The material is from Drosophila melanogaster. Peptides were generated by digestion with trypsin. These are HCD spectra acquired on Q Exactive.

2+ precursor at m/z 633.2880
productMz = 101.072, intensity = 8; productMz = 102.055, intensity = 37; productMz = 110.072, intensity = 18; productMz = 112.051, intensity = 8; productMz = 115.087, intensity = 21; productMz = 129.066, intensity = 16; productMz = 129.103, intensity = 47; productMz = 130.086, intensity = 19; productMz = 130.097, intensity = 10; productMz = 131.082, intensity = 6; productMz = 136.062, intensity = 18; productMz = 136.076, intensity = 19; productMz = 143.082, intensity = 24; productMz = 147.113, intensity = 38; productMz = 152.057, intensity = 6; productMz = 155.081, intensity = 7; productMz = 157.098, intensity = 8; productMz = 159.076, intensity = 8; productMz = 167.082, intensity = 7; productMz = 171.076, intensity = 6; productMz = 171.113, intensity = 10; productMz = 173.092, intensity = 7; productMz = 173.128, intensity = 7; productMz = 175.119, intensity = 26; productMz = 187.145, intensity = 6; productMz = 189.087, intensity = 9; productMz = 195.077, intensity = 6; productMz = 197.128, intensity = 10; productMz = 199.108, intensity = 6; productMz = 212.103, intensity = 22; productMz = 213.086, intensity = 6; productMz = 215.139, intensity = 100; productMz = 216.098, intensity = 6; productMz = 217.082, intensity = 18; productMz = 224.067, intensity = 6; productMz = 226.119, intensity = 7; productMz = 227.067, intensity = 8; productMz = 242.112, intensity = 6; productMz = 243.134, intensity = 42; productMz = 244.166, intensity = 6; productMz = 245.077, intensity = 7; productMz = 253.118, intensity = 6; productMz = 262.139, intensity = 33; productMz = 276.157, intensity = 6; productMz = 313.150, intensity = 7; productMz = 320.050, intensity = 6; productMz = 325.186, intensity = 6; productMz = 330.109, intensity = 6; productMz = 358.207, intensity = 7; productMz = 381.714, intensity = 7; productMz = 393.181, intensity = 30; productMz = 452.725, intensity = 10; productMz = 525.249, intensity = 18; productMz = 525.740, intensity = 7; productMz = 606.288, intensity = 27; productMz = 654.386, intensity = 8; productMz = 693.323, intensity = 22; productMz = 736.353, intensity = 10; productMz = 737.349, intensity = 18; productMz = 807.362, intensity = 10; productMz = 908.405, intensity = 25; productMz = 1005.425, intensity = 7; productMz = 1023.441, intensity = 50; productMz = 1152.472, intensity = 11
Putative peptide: LEDTNSGGVMDK (0.99)
Mods: none
Intensity explained: 56%
Cleavages seen: 9 of 11
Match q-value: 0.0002
Source protein: Serine/threonine-protein kinase minibrain (mnb, P49657)
Protein positions: 4-15
Protein's organism: Drosophila melanogaster
Neutral mass: 1264.561 Da
Matched peaks:
productMz = 101.072, intensity = 8, ann = ?; productMz = 102.055, intensity = 37, ann = E immonium; productMz = 110.072, intensity = 18, ann = ?; productMz = 112.051, intensity = 8, ann = ?; productMz = 115.087, intensity = 21, ann = ?; productMz = 129.066, intensity = 16, ann = ?; productMz = 129.103, intensity = 47, ann = y1-H2O; productMz = 130.086, intensity = 19, ann = y1-NH3; productMz = 130.097, intensity = 10, ann = ?; productMz = 131.082, intensity = 6, ann = ?; productMz = 136.062, intensity = 18, ann = ?; productMz = 136.076, intensity = 19, ann = ?; productMz = 143.082, intensity = 24, ann = ?; productMz = 147.113, intensity = 38, ann = y1; productMz = 152.057, intensity = 6, ann = ?; productMz = 155.081, intensity = 7, ann = ?; productMz = 157.098, intensity = 8, ann = int. GV; productMz = 159.076, intensity = 8, ann = ?; productMz = 167.082, intensity = 7, ann = ?; productMz = 171.076, intensity = 6, ann = ?; productMz = 171.113, intensity = 10, ann = ?; productMz = 173.092, intensity = 7, ann = ?; productMz = 173.128, intensity = 7, ann = ?; productMz = 175.119, intensity = 26, ann = ?; productMz = 187.145, intensity = 6, ann = ?; productMz = 189.087, intensity = 9, ann = int. DT-CO; productMz = 195.077, intensity = 6, ann = ?; productMz = 197.128, intensity = 10, ann = ?; productMz = 199.108, intensity = 6, ann = ?; productMz = 212.103, intensity = 22, ann = ?; productMz = 213.086, intensity = 6, ann = ?; productMz = 215.139, intensity = 100, ann = a2; productMz = 216.098, intensity = 6, ann = int. TN; productMz = 217.082, intensity = 18, ann = int. DT; productMz = 224.067, intensity = 6, ann = ?; productMz = 226.119, intensity = 7, ann = ?; productMz = 227.067, intensity = 8, ann = int. ED-H2O; productMz = 242.112, intensity = 6, ann = ?; productMz = 243.134, intensity = 42, ann = b2; productMz = 244.166, intensity = 6, ann = ?; productMz = 245.077, intensity = 7, ann = int. ED; productMz = 253.118, intensity = 6, ann = ?; productMz = 262.139, intensity = 33, ann = y2; productMz = 276.157, intensity = 6, ann = ?; productMz = 313.150, intensity = 7, ann = ?; productMz = 320.050, intensity = 6, ann = ?; productMz = 325.186, intensity = 6, ann = ?; productMz = 330.109, intensity = 6, ann = ?; productMz = 358.207, intensity = 7, ann = ?; productMz = 381.714, intensity = 7, ann = ?; productMz = 393.181, intensity = 30, ann = y3; productMz = 452.725, intensity = 10, ann = ?; productMz = 525.249, intensity = 18, ann = ?; productMz = 525.740, intensity = 7, ann = ?; productMz = 606.288, intensity = 27, ann = y6; productMz = 654.386, intensity = 8, ann = ?; productMz = 693.323, intensity = 22, ann = y7; productMz = 736.353, intensity = 10, ann = ?; productMz = 737.349, intensity = 18, ann = ?; productMz = 807.362, intensity = 10, ann = y8; productMz = 908.405, intensity = 25, ann = y9; productMz = 1005.425, intensity = 7, ann = y10-H2O; productMz = 1023.441, intensity = 50, ann = y10; productMz = 1152.472, intensity = 11, ann = y11